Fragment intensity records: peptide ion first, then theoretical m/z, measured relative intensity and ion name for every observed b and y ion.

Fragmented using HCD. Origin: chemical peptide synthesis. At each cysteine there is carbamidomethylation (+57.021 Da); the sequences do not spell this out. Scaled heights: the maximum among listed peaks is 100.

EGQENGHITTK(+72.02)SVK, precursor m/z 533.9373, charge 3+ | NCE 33
147.113  45 "y1"
187.071  3 "b2"
246.181  8 "y2"
315.130  4 "b3"
333.213  19 "y3"
368.216  3 "y6++"
493.287  21 "y8++"
521.798  38 "y9++"
533.329  100 "y4"
578.820  36 "y10++"
634.377  19 "y5"
643.341  24 "y11++"
735.425  79 "y6"
735.881  16 "y13++"
848.509  68 "y7"
1042.589  5 "y9"

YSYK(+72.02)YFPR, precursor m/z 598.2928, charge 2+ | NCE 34
175.119  33 "y1"
251.103  16 "b2"
272.172  36 "y2"
391.713  5 "y5++"
419.240  34 "y3"
473.245  4 "y6++"
582.303  100 "y4"
614.282  2 "b4"
782.420  68 "y5"
945.483  62 "y6"
1032.515  58 "y7"

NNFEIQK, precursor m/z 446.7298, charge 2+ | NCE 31
147.113  100 "y1"
229.093  50 "b2"
259.153  14 "y4++"
275.171  57 "y2"
332.687  1 "y5++"
376.162  15 "b3"
388.255  67 "y3"
389.708  3 "y6++"
505.204  10 "b4"
517.298  85 "y4"
618.288  2 "b5"
664.366  88 "y5"
746.347  3 "b6"
778.409  26 "y6"

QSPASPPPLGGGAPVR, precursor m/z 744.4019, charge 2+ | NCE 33
175.119  33 "y1"
216.098  9 "b2"
274.187  11 "y2"
313.151  3 "b3"
371.240  3 "y3"
384.188  4 "b4"
412.243  5 "y9++"
460.769  32 "y10++"
471.220  3 "b5"
499.299  2 "y5"
509.296  70 "y11++"
552.812  3 "y12++"
556.320  2 "y6"
613.342  9 "y7"
636.857  5 "y14++"
726.426  3 "y8"
823.478  22 "y9"
920.531  44 "y10"
1017.584  100 "y11"
1104.616  20 "y12"
1175.653  6 "y13"
1272.706  22 "y14"

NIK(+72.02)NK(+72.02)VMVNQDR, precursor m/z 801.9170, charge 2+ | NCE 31
175.119  72 "y1"
228.134  36 "b2"
290.146  7 "y2"
381.682  1 "y6++"
418.204  13 "y3"
428.250  60 "b3"
431.216  2 "y7++"
531.274  7 "y8++"
532.247  62 "y4"
542.293  18 "b4"
588.296  2 "y9++"
631.316  50 "y5"
688.354  2 "y10++"
742.409  40 "b5"
762.356  100 "y6"
841.478  5 "b6"
861.425  80 "y7"
972.518  3 "b7"
1061.541  52 "y8"
1175.584  85 "y9"
1375.700  53 "y10"

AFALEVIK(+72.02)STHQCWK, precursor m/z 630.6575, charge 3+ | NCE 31
147.113  18 "y1"
219.113  64 "b2"
290.150  32 "b3"
333.192  6 "y2"
403.234  4 "b4"
516.292  4 "b9++"
532.277  3 "b5"
631.345  100 "b6"
744.429  1 "b7"
800.911  1 "y12++"
946.420  1 "y7"
1031.577  1 "b9"